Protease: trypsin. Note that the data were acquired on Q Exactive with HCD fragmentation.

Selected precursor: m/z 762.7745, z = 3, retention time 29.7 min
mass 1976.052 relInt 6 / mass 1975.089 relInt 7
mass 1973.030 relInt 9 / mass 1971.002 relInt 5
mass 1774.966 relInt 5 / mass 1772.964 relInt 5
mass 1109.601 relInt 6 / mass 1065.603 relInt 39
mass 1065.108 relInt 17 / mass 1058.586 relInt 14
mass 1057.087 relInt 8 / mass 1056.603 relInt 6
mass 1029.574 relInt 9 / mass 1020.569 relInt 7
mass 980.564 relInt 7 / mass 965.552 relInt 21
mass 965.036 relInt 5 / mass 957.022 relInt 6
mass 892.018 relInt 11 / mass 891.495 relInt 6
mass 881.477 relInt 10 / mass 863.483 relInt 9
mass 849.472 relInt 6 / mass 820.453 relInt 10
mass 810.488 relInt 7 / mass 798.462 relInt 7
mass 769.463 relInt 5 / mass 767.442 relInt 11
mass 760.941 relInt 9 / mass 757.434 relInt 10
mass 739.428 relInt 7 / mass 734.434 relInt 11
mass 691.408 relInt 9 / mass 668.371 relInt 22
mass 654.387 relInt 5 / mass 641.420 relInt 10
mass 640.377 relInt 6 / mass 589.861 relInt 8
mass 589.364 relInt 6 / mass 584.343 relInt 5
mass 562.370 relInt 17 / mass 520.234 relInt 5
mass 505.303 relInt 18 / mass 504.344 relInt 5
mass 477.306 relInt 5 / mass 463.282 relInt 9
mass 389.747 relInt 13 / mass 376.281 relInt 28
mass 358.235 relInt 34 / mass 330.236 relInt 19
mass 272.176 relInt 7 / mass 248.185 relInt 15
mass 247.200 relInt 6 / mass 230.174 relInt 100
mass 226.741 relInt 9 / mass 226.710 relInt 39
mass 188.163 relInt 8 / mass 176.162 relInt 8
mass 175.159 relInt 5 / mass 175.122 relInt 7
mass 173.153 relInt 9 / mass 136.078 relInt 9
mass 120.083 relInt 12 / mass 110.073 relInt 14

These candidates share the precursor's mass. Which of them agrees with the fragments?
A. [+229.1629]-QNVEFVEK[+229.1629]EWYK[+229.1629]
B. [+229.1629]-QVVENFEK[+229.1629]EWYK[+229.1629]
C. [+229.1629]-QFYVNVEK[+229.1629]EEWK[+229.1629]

C. Count the b and y ions that match: 3 for A, 3 for B and 15 for C.

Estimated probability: 99%
Fragment assignments:
230.174	tag ion
358.235	b1
376.281	y1
668.371	b3
330.236	a1
505.303	b2
562.370	y2
120.083	imm F
767.442	b4
881.477	b5
820.453	y4
691.408	y3
863.483	b5-H2O
136.078	imm Y
798.462	b9^2+
980.564	b6
891.495	y10^2+
1109.601	b7
589.364	y5^2+
640.377	a3
965.036	y11^2+
477.306	a2